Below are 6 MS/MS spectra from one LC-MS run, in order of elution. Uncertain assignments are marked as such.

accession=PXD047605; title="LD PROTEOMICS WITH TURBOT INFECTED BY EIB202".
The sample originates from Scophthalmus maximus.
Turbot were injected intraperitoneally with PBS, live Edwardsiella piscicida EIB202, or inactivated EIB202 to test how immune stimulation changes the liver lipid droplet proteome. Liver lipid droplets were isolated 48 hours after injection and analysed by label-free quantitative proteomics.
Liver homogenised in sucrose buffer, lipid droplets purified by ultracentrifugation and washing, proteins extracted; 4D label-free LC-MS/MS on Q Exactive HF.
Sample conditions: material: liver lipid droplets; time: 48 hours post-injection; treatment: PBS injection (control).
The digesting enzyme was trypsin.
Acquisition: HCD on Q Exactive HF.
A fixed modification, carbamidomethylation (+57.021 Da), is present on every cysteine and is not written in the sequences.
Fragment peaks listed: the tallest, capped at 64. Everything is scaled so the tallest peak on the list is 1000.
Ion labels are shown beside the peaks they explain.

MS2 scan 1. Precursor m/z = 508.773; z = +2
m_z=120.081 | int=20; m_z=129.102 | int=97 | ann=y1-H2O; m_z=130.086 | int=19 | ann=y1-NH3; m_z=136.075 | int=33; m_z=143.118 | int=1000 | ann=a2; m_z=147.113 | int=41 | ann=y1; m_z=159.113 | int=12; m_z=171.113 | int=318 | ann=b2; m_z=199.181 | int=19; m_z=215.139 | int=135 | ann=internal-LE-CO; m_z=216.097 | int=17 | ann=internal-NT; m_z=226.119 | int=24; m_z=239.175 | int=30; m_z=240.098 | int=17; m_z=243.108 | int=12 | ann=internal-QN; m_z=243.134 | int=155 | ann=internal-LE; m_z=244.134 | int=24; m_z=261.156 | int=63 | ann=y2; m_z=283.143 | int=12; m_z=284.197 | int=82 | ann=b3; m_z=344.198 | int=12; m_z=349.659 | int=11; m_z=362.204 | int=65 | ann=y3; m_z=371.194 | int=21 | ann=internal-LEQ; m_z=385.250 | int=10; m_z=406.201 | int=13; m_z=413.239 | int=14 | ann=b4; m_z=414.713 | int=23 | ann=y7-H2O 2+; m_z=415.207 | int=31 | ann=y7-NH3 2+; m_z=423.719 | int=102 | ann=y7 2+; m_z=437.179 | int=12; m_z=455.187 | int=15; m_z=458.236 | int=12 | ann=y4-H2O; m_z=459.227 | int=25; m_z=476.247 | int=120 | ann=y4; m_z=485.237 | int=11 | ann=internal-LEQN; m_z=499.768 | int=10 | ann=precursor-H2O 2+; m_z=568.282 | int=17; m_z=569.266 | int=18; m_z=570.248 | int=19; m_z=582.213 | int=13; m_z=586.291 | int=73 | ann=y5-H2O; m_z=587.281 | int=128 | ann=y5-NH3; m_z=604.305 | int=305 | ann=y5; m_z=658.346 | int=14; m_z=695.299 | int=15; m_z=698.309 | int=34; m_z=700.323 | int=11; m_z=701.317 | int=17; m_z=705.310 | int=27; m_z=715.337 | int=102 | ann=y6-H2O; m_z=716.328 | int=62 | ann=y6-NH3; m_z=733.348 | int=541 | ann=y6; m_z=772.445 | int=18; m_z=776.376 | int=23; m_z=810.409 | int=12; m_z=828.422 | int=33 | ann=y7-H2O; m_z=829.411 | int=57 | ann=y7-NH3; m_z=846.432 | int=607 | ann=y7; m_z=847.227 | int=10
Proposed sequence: GILEQNTNK
Estimated confidence: firm
Calculated monoisotopic mass: 1015.5298 Da; Cleavages seen: 7 of 8

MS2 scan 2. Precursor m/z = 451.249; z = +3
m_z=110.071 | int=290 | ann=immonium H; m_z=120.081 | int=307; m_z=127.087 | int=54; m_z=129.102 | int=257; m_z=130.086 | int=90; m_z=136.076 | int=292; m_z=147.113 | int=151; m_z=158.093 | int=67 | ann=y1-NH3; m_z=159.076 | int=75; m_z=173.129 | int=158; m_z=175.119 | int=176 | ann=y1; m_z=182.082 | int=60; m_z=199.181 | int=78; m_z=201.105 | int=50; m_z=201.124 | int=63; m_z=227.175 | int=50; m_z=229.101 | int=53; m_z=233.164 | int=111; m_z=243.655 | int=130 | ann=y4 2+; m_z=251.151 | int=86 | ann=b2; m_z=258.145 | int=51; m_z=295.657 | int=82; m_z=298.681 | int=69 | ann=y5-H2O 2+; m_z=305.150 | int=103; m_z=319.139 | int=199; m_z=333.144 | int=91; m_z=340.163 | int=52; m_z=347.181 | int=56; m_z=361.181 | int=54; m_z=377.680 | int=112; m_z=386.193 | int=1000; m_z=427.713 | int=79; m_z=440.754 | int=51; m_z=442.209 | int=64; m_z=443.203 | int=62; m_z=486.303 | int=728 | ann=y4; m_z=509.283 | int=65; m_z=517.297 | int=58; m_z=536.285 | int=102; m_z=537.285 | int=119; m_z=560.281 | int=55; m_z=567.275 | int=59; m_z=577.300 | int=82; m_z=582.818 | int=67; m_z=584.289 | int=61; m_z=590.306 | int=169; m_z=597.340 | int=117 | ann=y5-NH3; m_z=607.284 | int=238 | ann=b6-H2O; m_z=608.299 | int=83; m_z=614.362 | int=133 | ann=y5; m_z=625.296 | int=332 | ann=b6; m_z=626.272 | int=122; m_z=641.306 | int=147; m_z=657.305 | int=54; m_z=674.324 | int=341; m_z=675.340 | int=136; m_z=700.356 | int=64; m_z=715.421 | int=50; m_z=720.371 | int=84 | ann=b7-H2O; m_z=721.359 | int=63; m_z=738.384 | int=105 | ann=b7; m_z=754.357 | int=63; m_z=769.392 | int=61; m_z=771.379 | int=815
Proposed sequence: LHGTDTLQPTLR
Estimated confidence: good
Calculated monoisotopic mass: 1350.7256 Da; Cleavages seen: 5 of 11

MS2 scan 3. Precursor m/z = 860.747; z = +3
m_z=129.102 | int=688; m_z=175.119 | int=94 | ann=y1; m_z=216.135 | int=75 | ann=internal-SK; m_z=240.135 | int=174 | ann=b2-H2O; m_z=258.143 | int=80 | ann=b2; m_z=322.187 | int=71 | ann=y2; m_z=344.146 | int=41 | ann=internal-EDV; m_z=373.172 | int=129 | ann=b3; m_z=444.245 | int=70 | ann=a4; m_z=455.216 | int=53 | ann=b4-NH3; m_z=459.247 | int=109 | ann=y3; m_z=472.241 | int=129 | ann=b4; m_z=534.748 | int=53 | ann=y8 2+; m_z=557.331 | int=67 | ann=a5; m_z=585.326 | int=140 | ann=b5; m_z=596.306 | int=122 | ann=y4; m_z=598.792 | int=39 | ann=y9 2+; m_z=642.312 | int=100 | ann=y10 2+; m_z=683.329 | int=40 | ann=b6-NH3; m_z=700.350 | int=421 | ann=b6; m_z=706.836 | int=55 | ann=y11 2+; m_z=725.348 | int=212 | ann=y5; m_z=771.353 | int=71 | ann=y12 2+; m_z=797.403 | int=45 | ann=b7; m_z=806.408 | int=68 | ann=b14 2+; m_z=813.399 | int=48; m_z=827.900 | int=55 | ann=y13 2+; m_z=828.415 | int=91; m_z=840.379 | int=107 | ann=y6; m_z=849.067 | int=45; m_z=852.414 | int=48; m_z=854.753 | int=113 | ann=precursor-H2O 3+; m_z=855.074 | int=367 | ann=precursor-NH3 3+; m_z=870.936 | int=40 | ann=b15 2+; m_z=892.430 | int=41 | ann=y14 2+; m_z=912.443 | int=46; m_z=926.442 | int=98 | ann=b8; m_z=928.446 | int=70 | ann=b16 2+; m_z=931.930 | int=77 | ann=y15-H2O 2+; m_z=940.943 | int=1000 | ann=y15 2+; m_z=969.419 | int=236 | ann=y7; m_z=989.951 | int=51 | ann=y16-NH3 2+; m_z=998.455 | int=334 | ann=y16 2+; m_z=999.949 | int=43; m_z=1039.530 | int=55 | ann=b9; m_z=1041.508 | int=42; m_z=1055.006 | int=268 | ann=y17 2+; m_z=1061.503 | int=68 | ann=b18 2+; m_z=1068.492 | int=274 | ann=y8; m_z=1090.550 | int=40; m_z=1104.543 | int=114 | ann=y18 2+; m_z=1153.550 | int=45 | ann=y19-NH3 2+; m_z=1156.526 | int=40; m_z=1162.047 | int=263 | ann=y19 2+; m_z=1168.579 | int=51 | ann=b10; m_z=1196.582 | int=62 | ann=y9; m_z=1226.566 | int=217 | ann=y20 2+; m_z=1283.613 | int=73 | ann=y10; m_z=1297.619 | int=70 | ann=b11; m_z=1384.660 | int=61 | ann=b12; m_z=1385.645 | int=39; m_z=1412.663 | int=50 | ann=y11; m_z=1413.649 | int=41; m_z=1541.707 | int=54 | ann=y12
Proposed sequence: KEDVIDPEIEESKVEDEHHFR
Estimated confidence: firm
Calculated monoisotopic mass: 2579.2140 Da; Cleavages seen: 20 of 20

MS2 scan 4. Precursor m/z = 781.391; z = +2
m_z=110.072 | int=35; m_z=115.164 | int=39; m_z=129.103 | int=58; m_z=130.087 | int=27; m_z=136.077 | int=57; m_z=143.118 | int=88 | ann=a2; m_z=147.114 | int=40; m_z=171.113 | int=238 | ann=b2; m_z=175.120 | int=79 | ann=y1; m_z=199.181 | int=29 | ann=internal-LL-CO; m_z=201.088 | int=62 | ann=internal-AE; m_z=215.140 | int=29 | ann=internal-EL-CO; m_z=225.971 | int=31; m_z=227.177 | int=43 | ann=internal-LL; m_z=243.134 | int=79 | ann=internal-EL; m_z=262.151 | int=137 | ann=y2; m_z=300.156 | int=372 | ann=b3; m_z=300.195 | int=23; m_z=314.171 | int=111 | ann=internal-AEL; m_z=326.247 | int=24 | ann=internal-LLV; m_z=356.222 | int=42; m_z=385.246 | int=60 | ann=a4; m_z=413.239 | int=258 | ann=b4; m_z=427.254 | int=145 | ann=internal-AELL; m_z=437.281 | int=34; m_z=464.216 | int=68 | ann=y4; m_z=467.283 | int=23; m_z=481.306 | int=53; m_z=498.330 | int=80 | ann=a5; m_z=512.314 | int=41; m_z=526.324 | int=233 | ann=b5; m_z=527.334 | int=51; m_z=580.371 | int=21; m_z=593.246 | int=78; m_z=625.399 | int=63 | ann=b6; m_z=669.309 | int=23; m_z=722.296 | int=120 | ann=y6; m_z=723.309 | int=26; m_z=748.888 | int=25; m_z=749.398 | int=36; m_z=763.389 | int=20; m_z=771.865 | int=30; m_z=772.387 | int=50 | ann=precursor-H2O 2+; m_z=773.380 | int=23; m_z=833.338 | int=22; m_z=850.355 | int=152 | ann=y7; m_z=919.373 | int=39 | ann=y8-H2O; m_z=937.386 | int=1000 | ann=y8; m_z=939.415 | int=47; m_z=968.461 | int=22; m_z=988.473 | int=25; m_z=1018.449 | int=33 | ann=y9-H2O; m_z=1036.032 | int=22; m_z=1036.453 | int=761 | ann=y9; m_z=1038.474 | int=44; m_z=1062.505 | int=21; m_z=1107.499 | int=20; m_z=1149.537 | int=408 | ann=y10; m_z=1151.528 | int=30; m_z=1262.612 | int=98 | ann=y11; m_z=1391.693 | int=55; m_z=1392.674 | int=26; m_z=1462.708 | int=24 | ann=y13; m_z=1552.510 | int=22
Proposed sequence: VAELLVSQEESDSR
Estimated confidence: firm
Calculated monoisotopic mass: 1560.7631 Da; Cleavages seen: 11 of 13

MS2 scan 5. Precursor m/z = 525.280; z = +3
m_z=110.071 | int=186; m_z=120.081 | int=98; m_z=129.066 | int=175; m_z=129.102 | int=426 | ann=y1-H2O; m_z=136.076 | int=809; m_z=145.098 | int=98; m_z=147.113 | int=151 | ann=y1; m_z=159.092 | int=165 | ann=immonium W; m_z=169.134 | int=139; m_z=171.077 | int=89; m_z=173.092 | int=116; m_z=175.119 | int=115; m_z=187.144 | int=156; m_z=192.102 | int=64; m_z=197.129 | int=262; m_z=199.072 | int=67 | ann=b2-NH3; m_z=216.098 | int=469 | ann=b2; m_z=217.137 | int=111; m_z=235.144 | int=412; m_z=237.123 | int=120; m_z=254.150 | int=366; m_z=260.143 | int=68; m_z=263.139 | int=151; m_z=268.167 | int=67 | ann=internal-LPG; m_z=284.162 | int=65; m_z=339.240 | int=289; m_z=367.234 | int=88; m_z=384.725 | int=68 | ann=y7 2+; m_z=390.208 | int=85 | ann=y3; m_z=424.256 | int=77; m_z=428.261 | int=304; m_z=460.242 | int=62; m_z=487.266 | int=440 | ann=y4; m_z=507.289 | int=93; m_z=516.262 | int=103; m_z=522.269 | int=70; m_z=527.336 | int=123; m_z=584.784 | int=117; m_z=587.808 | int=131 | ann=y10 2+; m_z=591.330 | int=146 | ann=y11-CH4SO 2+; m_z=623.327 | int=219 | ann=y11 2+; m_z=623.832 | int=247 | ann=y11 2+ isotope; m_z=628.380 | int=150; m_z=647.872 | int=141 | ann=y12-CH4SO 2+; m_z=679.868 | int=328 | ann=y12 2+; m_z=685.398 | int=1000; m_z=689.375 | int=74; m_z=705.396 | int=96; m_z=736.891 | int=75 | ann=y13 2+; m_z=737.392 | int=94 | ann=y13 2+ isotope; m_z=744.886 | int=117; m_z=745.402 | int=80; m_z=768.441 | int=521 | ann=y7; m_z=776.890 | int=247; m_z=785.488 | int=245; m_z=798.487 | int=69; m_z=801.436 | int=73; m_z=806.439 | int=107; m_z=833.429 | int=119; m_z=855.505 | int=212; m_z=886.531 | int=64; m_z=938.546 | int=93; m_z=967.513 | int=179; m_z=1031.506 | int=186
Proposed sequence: TNLAM(ox)MKPALPGWK
Estimated confidence: tentative
Other contenders: TNLAMM(ox)KPALPGWK, tentative
Localization is not certain.

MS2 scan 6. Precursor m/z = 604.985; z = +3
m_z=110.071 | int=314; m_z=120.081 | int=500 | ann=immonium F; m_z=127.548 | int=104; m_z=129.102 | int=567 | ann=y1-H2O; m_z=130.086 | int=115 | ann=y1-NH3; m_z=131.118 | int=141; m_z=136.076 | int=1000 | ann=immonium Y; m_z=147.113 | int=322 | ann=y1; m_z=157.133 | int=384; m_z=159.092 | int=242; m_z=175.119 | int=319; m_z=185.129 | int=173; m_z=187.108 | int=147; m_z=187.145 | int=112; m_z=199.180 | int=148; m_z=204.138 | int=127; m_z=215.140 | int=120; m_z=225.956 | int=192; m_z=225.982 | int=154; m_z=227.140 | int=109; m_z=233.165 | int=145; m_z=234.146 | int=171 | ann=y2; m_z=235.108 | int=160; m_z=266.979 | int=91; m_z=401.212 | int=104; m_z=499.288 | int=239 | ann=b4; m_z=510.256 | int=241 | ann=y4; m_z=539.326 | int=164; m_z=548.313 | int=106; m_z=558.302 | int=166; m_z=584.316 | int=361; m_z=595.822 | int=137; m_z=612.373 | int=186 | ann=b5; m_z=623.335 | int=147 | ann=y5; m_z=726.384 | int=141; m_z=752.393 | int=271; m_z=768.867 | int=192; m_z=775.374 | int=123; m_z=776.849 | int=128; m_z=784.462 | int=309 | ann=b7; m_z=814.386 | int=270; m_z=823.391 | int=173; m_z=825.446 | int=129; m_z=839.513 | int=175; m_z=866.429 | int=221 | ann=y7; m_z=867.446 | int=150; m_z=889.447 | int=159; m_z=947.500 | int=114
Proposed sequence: KEQLITAYNELFESK
Estimated confidence: firm
Calculated monoisotopic mass: 1811.9305 Da; Cleavages seen: 8 of 14